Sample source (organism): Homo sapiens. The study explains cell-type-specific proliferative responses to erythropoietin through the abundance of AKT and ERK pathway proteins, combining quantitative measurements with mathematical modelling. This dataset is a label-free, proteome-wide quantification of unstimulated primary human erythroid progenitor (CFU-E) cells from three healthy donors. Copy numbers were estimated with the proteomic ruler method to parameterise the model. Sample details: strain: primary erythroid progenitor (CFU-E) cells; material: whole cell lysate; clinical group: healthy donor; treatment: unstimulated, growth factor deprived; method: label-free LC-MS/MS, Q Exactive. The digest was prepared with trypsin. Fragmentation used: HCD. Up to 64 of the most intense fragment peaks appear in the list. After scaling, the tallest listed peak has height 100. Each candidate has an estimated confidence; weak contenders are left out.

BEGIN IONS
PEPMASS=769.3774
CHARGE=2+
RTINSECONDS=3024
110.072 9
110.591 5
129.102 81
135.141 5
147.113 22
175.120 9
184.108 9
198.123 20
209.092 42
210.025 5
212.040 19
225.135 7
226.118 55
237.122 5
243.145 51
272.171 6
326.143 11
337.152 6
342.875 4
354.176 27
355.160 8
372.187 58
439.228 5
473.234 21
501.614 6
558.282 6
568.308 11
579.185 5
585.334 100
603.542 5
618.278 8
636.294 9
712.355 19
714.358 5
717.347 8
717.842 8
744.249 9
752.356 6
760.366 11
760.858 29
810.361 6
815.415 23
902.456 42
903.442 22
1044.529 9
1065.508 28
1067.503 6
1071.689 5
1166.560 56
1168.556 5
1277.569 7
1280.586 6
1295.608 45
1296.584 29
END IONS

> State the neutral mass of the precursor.
Applying (m/z − 1.00728) × 2 yields 1536.740 Da.

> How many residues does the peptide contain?
13 amino acid residues.

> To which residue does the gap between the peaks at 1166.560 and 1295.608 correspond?
Gap 129.048: glutamine (Q) with deamidation, residue mass 129.043.

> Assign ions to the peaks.
y1 +K	147.113
y5	585.334
y8 +STE	902.456
y10 +TY	1166.560
y11 +Q(+0.98)	1295.608
y12++ +K	712.355
b2 +NK	243.145
b3 +Q(+0.98)	372.187
b4 +T	473.234
b5 +Y	636.294
y1-H2O	129.102
y5-NH3	568.308
b2-H2O	225.135
b2-NH3	226.118
b3-H2O	354.176
b3-NH3	355.160
parent-H2O++	760.366
parent-NH3++	760.858
int. PNN	326.143
int. PNNL	439.228

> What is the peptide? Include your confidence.
#1 NKQ(+0.98)TYSTEPNNLK: 0.99

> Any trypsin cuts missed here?
Yes, 1; the enzyme did not cut after K2.

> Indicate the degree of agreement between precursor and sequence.
With a calculated m/z of 769.3783, the error comes to -1.1 ppm.